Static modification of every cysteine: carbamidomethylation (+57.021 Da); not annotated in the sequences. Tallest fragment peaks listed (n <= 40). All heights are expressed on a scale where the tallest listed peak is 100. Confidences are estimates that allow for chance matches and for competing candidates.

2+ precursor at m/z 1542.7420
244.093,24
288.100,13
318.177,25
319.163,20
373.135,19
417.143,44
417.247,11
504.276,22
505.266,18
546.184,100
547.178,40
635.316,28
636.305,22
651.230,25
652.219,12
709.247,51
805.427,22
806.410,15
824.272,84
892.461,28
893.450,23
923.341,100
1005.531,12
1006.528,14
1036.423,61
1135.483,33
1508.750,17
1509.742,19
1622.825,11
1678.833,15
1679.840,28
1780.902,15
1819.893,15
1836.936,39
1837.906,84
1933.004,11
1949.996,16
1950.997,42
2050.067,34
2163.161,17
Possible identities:
* (ac)-MNEEYDVIVLGTGLTECILSGIMSVNGK (confidence 0.99)
Elemental formula: C132H218N32O46S3
Monoisotopic mass: 3083.4865 Da
Precursor mass error: -5.5 ppm
Cleavages seen: 17 of 27
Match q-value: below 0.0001
Precursor neutral mass: 3083.469 Da
Order not shown by the fragments: M1-N2, L10-T12, G13-L14, T15-I18, G21-I22, N26-K28
Interpreted peaks: 546.184 (b4) | 923.341 (b7) | 824.272 (b6) | 1036.423 (b8) | 709.247 (b5) | 417.143 (b3) | 1135.483 (b9) | 892.461 (y9) | 635.316 (y6) | 1679.840 (y16 isotope) | 318.177 (y3) | 244.093 (internal-NE) | 805.427 (y8) | 504.276 (y5) | 1509.742 (y14 isotope) | 373.135 (internal-NEE) | 1508.750 (y14) | 1949.996 (y19) | 1819.893 (y18-NH3) | 1678.833 (y16) | 1006.528 (y10 isotope) | 288.100 (b2) | 1005.531 (y10) | 417.247 (y4)

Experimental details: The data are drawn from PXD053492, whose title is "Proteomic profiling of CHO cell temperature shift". The sample analysed here came from Cricetulus griseus. The sample: strain: CHO-K1 (monoclonal antibody producing); material: cells; medium: SFM-II; treatment: temperature shift to 31 °C. The enzyme used for digestion was trypsin. Measured on Orbitrap Eclipse (HCD).